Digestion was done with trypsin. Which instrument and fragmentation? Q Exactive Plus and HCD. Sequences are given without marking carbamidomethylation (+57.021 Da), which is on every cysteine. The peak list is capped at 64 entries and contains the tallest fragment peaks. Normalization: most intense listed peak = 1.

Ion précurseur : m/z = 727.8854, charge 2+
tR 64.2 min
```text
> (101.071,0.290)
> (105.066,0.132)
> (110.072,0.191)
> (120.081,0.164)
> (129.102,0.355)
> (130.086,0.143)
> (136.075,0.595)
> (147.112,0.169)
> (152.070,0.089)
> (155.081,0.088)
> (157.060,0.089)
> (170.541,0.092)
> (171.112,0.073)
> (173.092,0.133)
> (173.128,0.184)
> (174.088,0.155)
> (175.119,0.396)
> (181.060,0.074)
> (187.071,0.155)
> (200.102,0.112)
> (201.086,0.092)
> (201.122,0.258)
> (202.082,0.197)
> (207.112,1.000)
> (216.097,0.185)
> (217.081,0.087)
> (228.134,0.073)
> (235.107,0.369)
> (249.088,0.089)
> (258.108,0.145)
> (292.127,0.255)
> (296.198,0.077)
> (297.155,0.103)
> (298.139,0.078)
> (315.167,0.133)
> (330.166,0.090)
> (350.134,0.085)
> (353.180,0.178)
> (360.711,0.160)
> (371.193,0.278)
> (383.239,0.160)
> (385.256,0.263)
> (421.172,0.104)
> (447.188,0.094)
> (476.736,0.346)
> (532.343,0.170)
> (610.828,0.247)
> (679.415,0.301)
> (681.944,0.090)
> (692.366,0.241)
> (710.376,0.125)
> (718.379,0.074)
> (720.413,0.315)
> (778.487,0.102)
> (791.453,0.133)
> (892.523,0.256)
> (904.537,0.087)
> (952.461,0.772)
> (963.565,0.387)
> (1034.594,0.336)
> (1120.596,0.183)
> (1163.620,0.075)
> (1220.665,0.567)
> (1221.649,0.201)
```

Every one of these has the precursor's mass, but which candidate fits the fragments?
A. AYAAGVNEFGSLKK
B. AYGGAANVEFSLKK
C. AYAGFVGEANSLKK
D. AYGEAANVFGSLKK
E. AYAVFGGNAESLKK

Result: D, AYGEAANVFGSLKK.

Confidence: 0.99
Ions assigned: 207.112 = a2; 136.075 = immonium Y; 1220.665 = y12; 963.565 = y9; 235.107 = b2; 129.102 = y1-H2O; 1034.594 = y10; 679.415 = y6; 201.122 = internal SL; 892.523 = y8; 292.127 = b3; 610.828 = y12^2; 692.366 = y13^2; 173.128 = internal SL-CO; 532.343 = y5; 147.112 = y1; 120.081 = immonium F; 187.071 = internal GE; 258.108 = internal GEA; 130.086 = y1-NH3; 173.092 = internal EA-CO; 421.172 = b4; 778.487 = y7; 201.086 = internal EA; 350.134 = internal YGE; 1163.620 = y11